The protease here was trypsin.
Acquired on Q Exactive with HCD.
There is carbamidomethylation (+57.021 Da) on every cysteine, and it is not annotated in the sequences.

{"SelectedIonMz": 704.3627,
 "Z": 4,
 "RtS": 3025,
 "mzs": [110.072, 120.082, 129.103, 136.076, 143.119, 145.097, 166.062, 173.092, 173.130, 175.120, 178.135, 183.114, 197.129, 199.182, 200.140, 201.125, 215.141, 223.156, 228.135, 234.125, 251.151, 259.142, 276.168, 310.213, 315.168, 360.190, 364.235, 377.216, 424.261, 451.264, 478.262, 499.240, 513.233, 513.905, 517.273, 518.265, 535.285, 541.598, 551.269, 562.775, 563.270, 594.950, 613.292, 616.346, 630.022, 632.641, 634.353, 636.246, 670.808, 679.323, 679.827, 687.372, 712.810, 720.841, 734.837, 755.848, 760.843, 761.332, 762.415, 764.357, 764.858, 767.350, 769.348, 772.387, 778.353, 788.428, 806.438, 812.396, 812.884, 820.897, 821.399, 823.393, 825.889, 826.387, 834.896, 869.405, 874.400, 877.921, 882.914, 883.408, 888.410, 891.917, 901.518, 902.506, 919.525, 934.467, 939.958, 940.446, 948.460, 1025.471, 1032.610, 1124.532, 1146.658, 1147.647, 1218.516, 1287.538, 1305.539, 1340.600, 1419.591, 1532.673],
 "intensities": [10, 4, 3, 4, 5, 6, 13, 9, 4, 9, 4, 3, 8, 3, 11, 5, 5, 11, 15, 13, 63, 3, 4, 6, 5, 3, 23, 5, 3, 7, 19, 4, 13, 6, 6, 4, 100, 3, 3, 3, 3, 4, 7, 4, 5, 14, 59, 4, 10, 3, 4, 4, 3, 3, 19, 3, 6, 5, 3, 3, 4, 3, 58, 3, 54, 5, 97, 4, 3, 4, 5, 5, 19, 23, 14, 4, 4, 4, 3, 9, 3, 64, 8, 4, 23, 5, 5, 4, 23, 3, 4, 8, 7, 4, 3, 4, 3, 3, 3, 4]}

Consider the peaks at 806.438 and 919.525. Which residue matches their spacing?
Delta = 113.087; match: leucine or isoleucine (L/I) (residue mass 113.084).

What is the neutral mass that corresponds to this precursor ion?
Subtract 1.00728 from the m/z and multiply the result by 4: 2813.422 Da.

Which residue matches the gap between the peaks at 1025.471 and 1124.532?
Peak-to-peak difference 99.061; matches valine (V), residue mass 99.068.

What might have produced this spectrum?
LHLSYCNHVTDQSINLLTAVGTTTR (confidence 99%)

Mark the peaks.
immonium H 110.072
immonium Y 136.076
internal TA-CO 145.097
internal TA 173.092
internal LS-CO 173.130
y1+ 175.120
internal LS-H2O 183.114
internal LT-H2O 197.129
internal IN-CO 200.140
internal LS 201.125
internal LT 215.141
a2+ 223.156
internal IN 228.135
b2+ 251.151
y2-NH3+ 259.142
y2+ 276.168
internal SIN 315.168
y3-NH3+ 360.190
b3+ 364.235
y3+ 377.216
b4+ 451.264
y4+ 478.262
b8++ 513.233
y5-H2O+ 517.273
y5+ 535.285
b9++ 562.775
b15+++ 594.950
b10++ 613.292
y6-H2O+ 616.346
b16+++ 632.641
y6+ 634.353
b11++ 670.808
b12++ 734.837
b13-H2O++ 769.348
b13++ 778.353
y8-H2O+ 788.428
y8+ 806.438
b14-H2O++ 825.889
b14-NH3++ 826.387
b14++ 834.896
b15-H2O++ 882.914
b15-NH3++ 883.408
b7+ 888.410
b15++ 891.917
y9-H2O+ 901.518
y9+ 919.525
b16++ 948.460
b8+ 1025.471
y10+ 1032.610
b9+ 1124.532
y11+ 1146.658
b11+ 1340.600